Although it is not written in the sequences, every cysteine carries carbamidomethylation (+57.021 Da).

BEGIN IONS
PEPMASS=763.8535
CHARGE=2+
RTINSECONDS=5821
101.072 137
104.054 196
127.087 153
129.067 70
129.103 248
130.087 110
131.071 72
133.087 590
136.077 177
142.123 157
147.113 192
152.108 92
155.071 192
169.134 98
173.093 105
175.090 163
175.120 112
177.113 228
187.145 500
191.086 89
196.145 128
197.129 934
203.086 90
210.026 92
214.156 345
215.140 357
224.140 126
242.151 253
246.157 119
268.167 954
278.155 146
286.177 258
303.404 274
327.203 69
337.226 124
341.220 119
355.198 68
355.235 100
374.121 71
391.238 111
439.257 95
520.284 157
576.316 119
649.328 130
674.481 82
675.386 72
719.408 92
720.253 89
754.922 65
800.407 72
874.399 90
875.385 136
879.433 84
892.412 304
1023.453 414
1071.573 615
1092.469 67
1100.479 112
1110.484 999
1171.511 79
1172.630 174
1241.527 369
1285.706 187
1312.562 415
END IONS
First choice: LTAMSMQDEELMK (prob. 99%)
PTMs: none
Elemental formula: C62H107N15O23S3
Error: +6.4 ppm
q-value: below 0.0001
Measured neutral mass: 1525.692 Da
Order taken from the database: L1-T2, Q7-D8
Annotated peaks: 101.072 = Imm-Q; 104.054 = Imm-M; 129.103 = y1-H2O; 130.087 = y1-NH3; 147.113 = y1; 173.093 = TA internal; 175.090 = AM-CO internal; 187.145 = a2; 197.129 = b2-H2O; 203.086 = AM internal; 215.140 = b2; 268.167 = b3-H2O; 278.155 = y2; 286.177 = b3; 374.121 = DEE internal; 391.238 = y3; 520.284 = y4; 649.328 = y5; 874.399 = y7-H2O; 875.385 = y7-NH3; 892.412 = y7; 1023.453 = y8; 1092.469 = y9-H2O; 1110.484 = y9; 1241.527 = y10; 1312.562 = y11

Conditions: The sample comes from Drosophila melanogaster. The protein sample was treated with trypsin for digestion. Acquired with HCD fragmentation.